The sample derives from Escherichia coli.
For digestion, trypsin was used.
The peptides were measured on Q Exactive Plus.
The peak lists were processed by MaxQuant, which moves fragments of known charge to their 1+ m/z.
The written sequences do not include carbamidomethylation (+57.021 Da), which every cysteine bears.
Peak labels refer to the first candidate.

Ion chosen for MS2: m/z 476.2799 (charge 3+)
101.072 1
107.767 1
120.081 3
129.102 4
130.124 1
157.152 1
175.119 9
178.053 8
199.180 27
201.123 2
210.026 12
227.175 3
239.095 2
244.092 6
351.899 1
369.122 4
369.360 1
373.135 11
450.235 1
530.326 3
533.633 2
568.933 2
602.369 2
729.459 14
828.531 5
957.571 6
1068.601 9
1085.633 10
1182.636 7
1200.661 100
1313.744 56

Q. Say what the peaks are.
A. y1 +R = 175.119 | y4 +LIE = 530.326 | y6 +KA = 729.459 | y7 +V = 828.531 | y8 +E = 957.571 | y9 +Q = 1085.633 | y10 +D = 1200.661 | y11 +I = 1313.744 | b2 +II = 227.175 | y9-17 = 1068.601 | y10-18 = 1182.636 | a2 = 199.180 | int(DQ) = 244.092 | int(DQE) = 373.135 | imm. Q = 101.072

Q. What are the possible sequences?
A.
* IIDQEVKALIER (0.99)